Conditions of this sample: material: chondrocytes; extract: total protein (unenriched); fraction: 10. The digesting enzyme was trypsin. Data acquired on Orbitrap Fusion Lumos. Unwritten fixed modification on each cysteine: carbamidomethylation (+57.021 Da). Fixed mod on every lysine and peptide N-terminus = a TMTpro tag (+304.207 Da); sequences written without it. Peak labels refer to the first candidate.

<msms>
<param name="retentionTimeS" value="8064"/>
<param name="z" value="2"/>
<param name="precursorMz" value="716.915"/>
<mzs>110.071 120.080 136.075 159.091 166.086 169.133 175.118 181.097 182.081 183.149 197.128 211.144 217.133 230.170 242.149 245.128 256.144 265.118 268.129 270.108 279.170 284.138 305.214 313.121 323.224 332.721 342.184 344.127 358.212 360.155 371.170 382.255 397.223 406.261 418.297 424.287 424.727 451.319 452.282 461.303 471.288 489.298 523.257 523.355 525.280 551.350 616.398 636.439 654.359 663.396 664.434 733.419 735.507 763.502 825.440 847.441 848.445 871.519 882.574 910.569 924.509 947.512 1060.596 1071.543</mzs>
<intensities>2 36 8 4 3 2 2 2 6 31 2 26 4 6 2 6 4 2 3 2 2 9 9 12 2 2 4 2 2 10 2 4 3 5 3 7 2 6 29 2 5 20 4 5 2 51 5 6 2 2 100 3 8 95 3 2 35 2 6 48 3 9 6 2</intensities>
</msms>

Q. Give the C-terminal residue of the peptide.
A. Tyrosine, symbol Y.

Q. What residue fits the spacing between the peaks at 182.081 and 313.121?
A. Spacing 131.040 -> methionine (M), residue mass 131.040.

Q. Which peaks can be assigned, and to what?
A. 182.081 -> y1; 313.121 -> y2; 523.257 -> y4; 452.282 -> b1; 551.350 -> b2; 664.434 -> b3; 763.502 -> b4; 910.569 -> b5; 424.287 -> a1; 523.355 -> a2; 636.439 -> a3; 735.507 -> a4; 882.574 -> a5; 183.149 -> internal PL-CO; 211.144 -> internal PL; 217.133 -> internal FP-CO; 245.128 -> internal FP; 342.184 -> internal PLM; 358.212 -> internal FPL; 120.080 -> F immonium; 136.075 -> Y immonium; 305.214 -> whole tag

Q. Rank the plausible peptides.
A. FVLVFPLMY
ID confidence: 0.99
Runners-up: none

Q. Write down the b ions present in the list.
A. b1, b2, b3, b4 and b5.